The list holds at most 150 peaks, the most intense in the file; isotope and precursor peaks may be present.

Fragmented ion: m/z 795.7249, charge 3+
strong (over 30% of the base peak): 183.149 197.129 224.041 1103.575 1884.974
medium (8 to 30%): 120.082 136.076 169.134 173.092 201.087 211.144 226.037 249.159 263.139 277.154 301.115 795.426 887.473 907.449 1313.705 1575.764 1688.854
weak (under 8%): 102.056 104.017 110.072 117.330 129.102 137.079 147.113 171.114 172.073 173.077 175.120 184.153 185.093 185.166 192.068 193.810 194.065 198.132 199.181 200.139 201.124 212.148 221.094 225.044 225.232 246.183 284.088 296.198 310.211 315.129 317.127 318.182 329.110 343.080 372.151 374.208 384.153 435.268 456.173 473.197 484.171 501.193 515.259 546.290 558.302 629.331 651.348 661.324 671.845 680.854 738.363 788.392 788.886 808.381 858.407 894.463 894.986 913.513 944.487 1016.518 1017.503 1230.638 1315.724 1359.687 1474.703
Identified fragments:
* 102.056 = immonium E
* 110.072 = immonium H
* 120.082 = immonium F
* 173.092 = a2
* 175.120 = y1
* 201.087 = b2
* 301.115 = int. ENG
* 310.211 = int. PVI
* 315.129 = b3
* 372.151 = b4
* 435.268 = y3
* 473.197 = a5
* 484.171 = b5-17
* 501.193 = b5
* 651.348 = y5
* 671.845 = y11-17^2
* 788.392 = y13^2
* 887.473 = y7
* 894.463 = y15^2
* 1016.518 = y8
* 1230.638 = y10
* 1359.687 = y11
* 1474.703 = y12
* 1575.764 = y13
* 1688.854 = y14
* 1884.974 = y16
Putative IDs:
1) AENGEPVITDETIEHVSELFR 0.99
Mods: none
Chemical formula: C103H161N27O38
Monoisotopic mass: 2384.1496 Da
Precursor error: +1.4 ppm
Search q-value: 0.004
Organism: Bacillus subtilis

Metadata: The specimen is from Bacillus subtilis subsp. subtilis str. 168. Cells lysed with lysozyme and sonication, proteins precipitated with chloroform/methanol, reduced, alkylated with acrylamide and digested with LysC/trypsin, then cleaned on C18 StageTips; 90 min reversed-phase nanoLC on a Q Exactive HF with HCD. Recorded for this sample: strain: 168. The protease used was trypsin.